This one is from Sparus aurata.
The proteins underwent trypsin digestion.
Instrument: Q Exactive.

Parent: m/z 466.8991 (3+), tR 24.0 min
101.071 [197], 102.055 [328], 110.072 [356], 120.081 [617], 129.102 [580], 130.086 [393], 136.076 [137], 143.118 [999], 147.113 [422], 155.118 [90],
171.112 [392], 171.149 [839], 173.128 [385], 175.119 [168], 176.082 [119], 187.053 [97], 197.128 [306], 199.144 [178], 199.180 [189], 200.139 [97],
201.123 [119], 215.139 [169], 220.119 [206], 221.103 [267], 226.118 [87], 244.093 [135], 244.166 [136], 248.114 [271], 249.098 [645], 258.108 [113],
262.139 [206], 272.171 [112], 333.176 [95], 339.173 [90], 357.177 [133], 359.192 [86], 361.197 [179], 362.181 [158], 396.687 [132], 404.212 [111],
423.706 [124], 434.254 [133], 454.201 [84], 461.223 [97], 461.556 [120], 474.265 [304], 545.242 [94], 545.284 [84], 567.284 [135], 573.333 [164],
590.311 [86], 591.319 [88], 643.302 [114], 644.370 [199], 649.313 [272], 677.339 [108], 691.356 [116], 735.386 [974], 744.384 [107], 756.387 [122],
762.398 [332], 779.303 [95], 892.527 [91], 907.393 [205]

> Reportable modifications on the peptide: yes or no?
No reportable modification.

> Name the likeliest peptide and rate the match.
QHLLDDNERMK [very high]

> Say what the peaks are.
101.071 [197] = a1, 102.055 [328] = immonium E, 110.072 [356] = immonium H, 120.081 [617] = none, 129.102 [580] = y1-18, 130.086 [393] = y1-17, 136.076 [137] = none, 143.118 [999] = none, 147.113 [422] = y1, 155.118 [90] = none,
171.112 [392] = none, 171.149 [839] = none, 173.128 [385] = none, 175.119 [168] = none, 176.082 [119] = none, 187.053 [97] = none, 197.128 [306] = none, 199.144 [178] = none, 199.180 [189] = none, 200.139 [97] = none,
201.123 [119] = none, 215.139 [169] = none, 220.119 [206] = none, 221.103 [267] = none, 226.118 [87] = none, 244.093 [135] = none, 244.166 [136] = none, 248.114 [271] = b2-18, 249.098 [645] = b2-17, 258.108 [113] = none,
262.139 [206] = none, 272.171 [112] = none, 333.176 [95] = none, 339.173 [90] = y5^2+, 357.177 [133] = none, 359.192 [86] = none, 361.197 [179] = b3-18, 362.181 [158] = b3-17, 396.687 [132] = y6^2+, 404.212 [111] = none,
423.706 [124] = none, 434.254 [133] = y3, 454.201 [84] = y7^2+, 461.223 [97] = p-17^3+, 461.556 [120] = p-17^3+ M+1, 474.265 [304] = none, 545.242 [94] = none, 545.284 [84] = y4-18, 567.284 [135] = y9^2+, 573.333 [164] = none,
590.311 [86] = none, 591.319 [88] = none, 643.302 [114] = none, 644.370 [199] = none, 649.313 [272] = none, 677.339 [108] = y5, 691.356 [116] = none, 735.386 [974] = none, 744.384 [107] = none, 756.387 [122] = none,
762.398 [332] = none, 779.303 [95] = none, 892.527 [91] = none, 907.393 [205] = y7
Likely interfering peptide: KAEQEGIAVTTPR, charge 3, m/z 467.26; its peaks: y1 175.119, b2 200.139, y2 272.171, y4 474.265, y5 573.333, b6 643.302, y6 644.370, b7 756.387